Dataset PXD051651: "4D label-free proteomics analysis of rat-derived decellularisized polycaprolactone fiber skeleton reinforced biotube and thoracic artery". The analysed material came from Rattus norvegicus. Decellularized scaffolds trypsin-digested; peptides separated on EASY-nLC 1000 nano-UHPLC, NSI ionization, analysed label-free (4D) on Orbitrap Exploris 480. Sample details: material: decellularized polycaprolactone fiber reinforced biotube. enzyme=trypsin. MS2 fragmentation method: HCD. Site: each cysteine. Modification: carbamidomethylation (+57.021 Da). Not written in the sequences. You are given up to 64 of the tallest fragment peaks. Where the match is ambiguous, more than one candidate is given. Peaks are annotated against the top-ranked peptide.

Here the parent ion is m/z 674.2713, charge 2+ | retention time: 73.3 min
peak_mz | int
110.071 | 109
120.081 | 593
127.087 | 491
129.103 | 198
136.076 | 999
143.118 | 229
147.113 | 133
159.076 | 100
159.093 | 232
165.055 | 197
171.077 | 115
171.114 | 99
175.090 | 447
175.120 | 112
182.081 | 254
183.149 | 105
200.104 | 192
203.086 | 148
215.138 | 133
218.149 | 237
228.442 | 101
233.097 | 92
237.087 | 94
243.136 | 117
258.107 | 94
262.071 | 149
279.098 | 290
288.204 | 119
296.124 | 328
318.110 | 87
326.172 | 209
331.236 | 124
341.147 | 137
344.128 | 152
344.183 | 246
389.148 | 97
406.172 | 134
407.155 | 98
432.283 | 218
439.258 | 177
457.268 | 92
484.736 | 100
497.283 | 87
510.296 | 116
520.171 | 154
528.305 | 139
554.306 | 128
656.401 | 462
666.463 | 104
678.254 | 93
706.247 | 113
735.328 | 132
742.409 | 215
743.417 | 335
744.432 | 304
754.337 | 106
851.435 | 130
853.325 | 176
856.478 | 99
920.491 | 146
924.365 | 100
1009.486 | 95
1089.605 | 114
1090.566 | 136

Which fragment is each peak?
ion	m/z
immonium F	120.081
immonium Y	136.076
immonium W	159.093
a2	175.090
y1	182.081
b2	203.086
y2-NH3	279.098
y2	296.124
b3	318.110
internal SDW	389.148
y3-H2O	406.172
y3-NH3	407.155
b5	520.171
a6	678.254
b6	706.247
b7	853.325
b8	924.365

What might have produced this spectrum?
AMDSDWFAQNY [almost certain, 99%]

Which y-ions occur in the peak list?
y1 and y2.

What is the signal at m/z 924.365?
m/z 924.365 = b8; the first 8 residues (AMDSDWFA), charge 1+.

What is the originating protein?
Trifunctional enzyme subunit beta, mitochondrial (Hadhb, Q60587), residues 393 to 403.

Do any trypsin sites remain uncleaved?
No site was missed.